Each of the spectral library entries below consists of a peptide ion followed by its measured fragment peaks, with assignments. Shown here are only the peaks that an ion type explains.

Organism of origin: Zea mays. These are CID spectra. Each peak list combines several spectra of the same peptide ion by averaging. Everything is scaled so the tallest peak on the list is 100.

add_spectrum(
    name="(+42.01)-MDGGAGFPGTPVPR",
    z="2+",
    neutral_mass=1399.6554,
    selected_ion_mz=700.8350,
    m_z=np.array([272.165,346.100,403.122,468.287,474.159,513.164,531.179,626.354,691.822,692.322,705.390,723.405,870.475,927.493,998.532,1055.549]),
    RelativeIntensity=np.array([6.0,9.2,29.2,12.5,19.8,4.6,26.2,6.9,5.5,5.8,3.8,100.0,9.8,33.8,5.9,3.8]),
    ion=["y2","b3","b4","y4","b5","b6-H2O","b6","y6","p-H2O²⁺","p-H2O²⁺ isotope","y7-H2O","y7","y8","y9","y10","y11"]
)
Conf.: high

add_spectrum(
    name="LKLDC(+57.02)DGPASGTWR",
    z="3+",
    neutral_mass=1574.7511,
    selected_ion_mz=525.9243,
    m_z=np.array([341.139,387.701,391.085,462.250,470.290,519.263,520.257,589.281,599.277,606.289,608.286,613.289,630.311,659.310,677.328,723.319,731.834,756.377,774.371,802.369,831.394,952.440]),
    RelativeIntensity=np.array([6.0,6.5,4.4,6.4,4.6,28.3,23.4,6.7,5.4,100.0,7.5,4.8,3.7,13.0,70.6,4.5,5.0,4.3,7.5,65.3,6.3,6.5]),
    ion=["internal DGPA","y7²⁺","internal DC(+57.02)D","y3","b4","y4","p-NH3³⁺","y5-NH3","b12-H2O²⁺","y5","b12²⁺","b5-NH3","b5","y6-H2O","y6","y13-NH3²⁺","y13²⁺","y7-H2O","y7","b7","y8","b9-H2O"]
)
Conf.: high

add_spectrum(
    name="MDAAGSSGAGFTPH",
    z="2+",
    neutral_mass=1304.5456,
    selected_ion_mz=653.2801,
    m_z=np.array([235.115,247.071,253.128,258.103,318.105,361.146,371.132,389.144,494.713,533.201,558.273,587.757,620.228,629.294,644.264,686.318,773.346,787.303,860.378,899.393,917.397,988.440,989.436,1059.482]),
    RelativeIntensity=np.array([17.8,18.4,29.5,8.3,53.5,10.9,11.8,10.0,9.4,14.6,10.7,19.7,27.0,9.0,23.0,72.7,46.4,7.9,17.5,18.4,100.0,18.2,18.8,19.0]),
    ion=["y2-H2O","b2","y2","internal DAA","b3","a4","b4-H2O","b4","y11²⁺","b6","y5","y13²⁺","b7","y6","p-H2O²⁺","y7","y8","b10-H2O","y9","y10-H2O","y10","y11","y11 isotope","y12"]
)
Conf.: high

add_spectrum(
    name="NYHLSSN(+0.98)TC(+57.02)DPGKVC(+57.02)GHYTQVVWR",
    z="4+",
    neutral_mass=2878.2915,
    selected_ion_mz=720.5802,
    m_z=np.array([250.113,415.166,443.232,460.256,528.246,562.946,564.280,599.289,644.786,651.289,651.543,651.795,684.296,687.383,688.302,692.066,697.948,702.315,702.831,784.674,788.434,795.377,817.336,822.371,843.915,868.055,900.382,918.376,951.490,981.438,1193.430]),
    RelativeIntensity=np.array([19.5,73.7,12.5,38.3,55.4,78.1,17.9,12.8,13.1,39.7,77.0,67.0,38.8,44.7,13.2,15.5,35.4,15.6,22.1,63.8,100.0,23.5,19.6,46.8,98.4,30.9,16.4,31.0,36.8,25.3,28.7]),
    ion=["a2","b3","y3-NH3","y3","b4","y14³⁺","y9-H2O²⁺","internal PGKVC(+57.02)G","y10-NH3²⁺","y22⁴⁺","y22⁴⁺ isotope","y22⁴⁺ 2nd isotope","b6-H2O","y5","y17³⁺","y23⁴⁺","b18³⁺","b6","y11²⁺","y20³⁺","y6","y13²⁺","b7","y21³⁺","y14²⁺","y22³⁺","b8-H2O","b8","y7","y16²⁺","b10"]
)
Conf.: high